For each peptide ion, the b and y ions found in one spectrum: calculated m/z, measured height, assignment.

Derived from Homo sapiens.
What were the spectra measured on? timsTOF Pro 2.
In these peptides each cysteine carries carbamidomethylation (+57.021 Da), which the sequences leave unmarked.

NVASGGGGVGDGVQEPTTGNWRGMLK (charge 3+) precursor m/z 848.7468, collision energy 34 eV
285.156; 637 "b3" / 372.188; 724 "b4" / 486.231; 619 "b6" / 600.274; 228 "b8" / 630.830; 748 "y11(2+)"
699.342; 631 "b9" / 756.363; 456 "b10" / 837.425; 409 "y15(2+)" / 923.449; 526 "y17(2+)" / 961.504; 356 "y8"
972.983; 678 "y18(2+)" / 1001.494; 444 "y19(2+)" / 1030.005; 602 "y20(2+)" / 1058.516; 409 "y21(2+)" / 1087.026; 584 "y22(2+)"
1130.542; 999 "y23(2+)" / 1155.539; 368 "b14" / 1166.061; 614 "y24(2+)"

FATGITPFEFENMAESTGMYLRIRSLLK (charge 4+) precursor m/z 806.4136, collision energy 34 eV
320.160; 280 "b3" / 377.182; 248 "b4" / 490.266; 580 "b5" / 591.314; 275 "b6" / 725.932; 267 "y12(2+)"
769.448; 327 "y13(2+)" / 833.969; 574 "y14(2+)" / 835.435; 171 "b8" / 869.488; 999 "y15(2+)" / 935.008; 272 "y16(2+)"
964.477; 171 "b9" / 992.029; 648 "y17(2+)" / 1056.551; 199 "y18(2+)" / 1111.546; 133 "b10" / 1130.085; 316 "y19(2+)"
1240.589; 84 "b11" / 1268.140; 259 "y21(2+)" / 1316.667; 150 "y22(2+)" / 1354.631; 166 "b12" / 1367.191; 346 "y23(2+)"
1485.672; 101 "b13"

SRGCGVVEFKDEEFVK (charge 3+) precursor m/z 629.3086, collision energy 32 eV
423.200; 267 "b8(2+)" / 447.732; 459 "y7(2+)" / 518.214; 337 "b5" / 521.266; 999 "y8(2+)" / 522.292; 656 "y4"
585.787; 488 "y9(2+)" / 617.282; 424 "b6" / 618.296; 436 "b11(2+)" / 635.322; 395 "y10(2+)" / 716.351; 366 "b7"
747.338; 587 "b13(2+)" / 766.362; 941 "y6" / 845.393; 308 "b8" / 894.457; 273 "y7" / 992.462; 552 "b9"
1041.525; 441 "y8" / 1170.568; 209 "y9"

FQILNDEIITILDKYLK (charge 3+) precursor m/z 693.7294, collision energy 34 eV
260.197; 543 "y2" / 276.134; 657 "b2" / 389.218; 329 "b3" / 423.260; 368 "y3" / 446.779; 539 "y7(2+)"
502.302; 394 "b4" / 551.355; 579 "y4" / 553.845; 740 "y9(2+)" / 666.382; 592 "y5" / 732.421; 635 "y12(2+)"
779.466; 324 "y6" / 789.443; 486 "y13(2+)" / 845.985; 552 "y14(2+)" / 860.415; 39 "b7" / 892.550; 215 "y7"
902.527; 999 "y15(2+)" / 966.556; 57 "y16(2+)" / 967.038; 464 "b16(2+)" / 973.499; 329 "b8" / 993.598; 447 "y8"
1106.682; 276 "y9" / 1219.766; 237 "y10" / 1463.836; 469 "y12" / 1577.879; 473 "y13"

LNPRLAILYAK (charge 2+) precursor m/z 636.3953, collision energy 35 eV
218.150; 111 "y2" / 228.134; 27 "b2" / 381.213; 357 "y3" / 481.288; 172 "b4" / 494.297; 92 "y4"
594.372; 123 "b5" / 607.381; 83 "y5" / 665.409; 525 "b6" / 678.419; 141 "y6" / 778.493; 854 "b7"
791.503; 145 "y7" / 891.577; 999 "b8" / 947.604; 63 "y8" / 1044.656; 293 "y9" / 1054.641; 546 "b9"
1125.678; 390 "b10" / 1158.699; 13 "y10"

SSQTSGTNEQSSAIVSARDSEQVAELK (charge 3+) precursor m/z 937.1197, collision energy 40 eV
303.130; 457 "b3" / 404.178; 790 "b4" / 491.210; 370 "b5" / 649.279; 440 "b7" / 666.841; 516 "y12(2+)"
716.376; 424 "y13(2+)" / 763.322; 285 "b8" / 851.952; 483 "y16(2+)" / 892.364; 446 "b9" / 895.468; 596 "y17(2+)"
953.940; 467 "b19(2+)" / 959.497; 440 "y18(2+)" / 1020.423; 220 "b10" / 1024.019; 526 "y19(2+)" / 1061.978; 210 "b21(2+)"
1081.040; 677 "y20(2+)" / 1107.455; 290 "b11" / 1131.564; 414 "y21(2+)" / 1160.075; 639 "y22(2+)" / 1175.541; 457 "b23(2+)"
1203.591; 999 "y23(2+)" / 1245.643; 473 "y11" / 1254.115; 457 "y24(2+)" / 1477.677; 210 "b15"

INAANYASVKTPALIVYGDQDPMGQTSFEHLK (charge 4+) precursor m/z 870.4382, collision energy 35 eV
299.171; 671 "b3" / 370.208; 580 "b4" / 567.301; 615 "b11(2+)" / 637.814; 908 "y11(2+)" / 651.346; 824 "b13(2+)"
673.367; 140 "y5" / 695.327; 810 "y12(2+)" / 707.888; 964 "b14(2+)" / 718.352; 265 "b7" / 759.356; 782 "y13(2+)"
760.399; 943 "y6" / 764.430; 391 "b15(2+)" / 805.384; 705 "b8" / 813.964; 217 "b16(2+)" / 816.870; 524 "y14(2+)"
845.380; 713 "y15(2+)" / 861.446; 615 "y7" / 904.452; 307 "b9" / 926.912; 999 "y16(2+)" / 976.446; 943 "y17(2+)"
981.520; 615 "b19(2+)" / 1032.988; 552 "y18(2+)" / 1045.549; 587 "b20(2+)" / 1046.526; 461 "y9" / 1103.063; 950 "b21(2+)"
1125.049; 713 "y20(2+)" / 1133.595; 419 "b11" / 1173.575; 454 "y21(2+)" / 1177.567; 747 "y10" / 1274.620; 356 "y11"
1301.685; 419 "b13" / 1590.787; 63 "y29(2+)"